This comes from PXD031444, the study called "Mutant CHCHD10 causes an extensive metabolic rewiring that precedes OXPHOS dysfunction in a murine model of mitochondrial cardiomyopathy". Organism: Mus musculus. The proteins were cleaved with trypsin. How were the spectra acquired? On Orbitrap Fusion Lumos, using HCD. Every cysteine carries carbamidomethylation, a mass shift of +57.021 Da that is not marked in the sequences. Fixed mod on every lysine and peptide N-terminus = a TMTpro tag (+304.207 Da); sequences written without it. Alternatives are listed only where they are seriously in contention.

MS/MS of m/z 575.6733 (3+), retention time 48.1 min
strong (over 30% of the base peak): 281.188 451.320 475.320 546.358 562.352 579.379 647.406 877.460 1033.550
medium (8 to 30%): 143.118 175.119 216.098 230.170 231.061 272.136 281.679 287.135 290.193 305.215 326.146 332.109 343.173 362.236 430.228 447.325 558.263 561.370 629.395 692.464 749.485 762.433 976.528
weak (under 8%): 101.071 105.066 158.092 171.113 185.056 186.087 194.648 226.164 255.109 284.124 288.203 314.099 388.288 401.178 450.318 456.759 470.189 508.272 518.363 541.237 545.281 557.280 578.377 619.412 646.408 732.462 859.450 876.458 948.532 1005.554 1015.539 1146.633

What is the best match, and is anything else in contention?
GIATN(+0.98)DVGIQK
Confidence: secure
Lower-ranked matches: -

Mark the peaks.
451.320,y1
226.164,y1++
579.379,y2
290.193,y2++
692.464,y3
749.485,y4
362.236,b1
475.320,b2
546.358,b3
647.406,b4
762.433,b5
877.460,b6
976.528,b7
1033.550,b8
1146.633,b9
561.370,y2-H2O
562.352,y2-NH3
281.679,y2-NH3++
732.462,y4-NH3
629.395,b4-H2O
859.450,b6-H2O
1015.539,b8-H2O
447.325,a2
518.363,a3
619.412,a4
948.532,a7
1005.554,a8
143.118,int GI-CO
171.113,int GI
231.061,int N(+0.98)D
314.099,int TN(+0.98)D-H2O
332.109,int TN(+0.98)D
101.071,immonium Q
305.215,intact tag

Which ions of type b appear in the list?
b1, b2, b3, b4, b5, b6, b7, b8 and b9.

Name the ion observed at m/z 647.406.
Ion b4 is the peak at m/z 647.406: the first 4 residues (GIAT), charge 1+.

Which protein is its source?
Electron transfer flavoprotein-ubiquinone oxidoreductase, mitochondrial (Etfdh, Q921G7), residues 212 to 222.

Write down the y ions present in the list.
y1, y2, y3 and y4.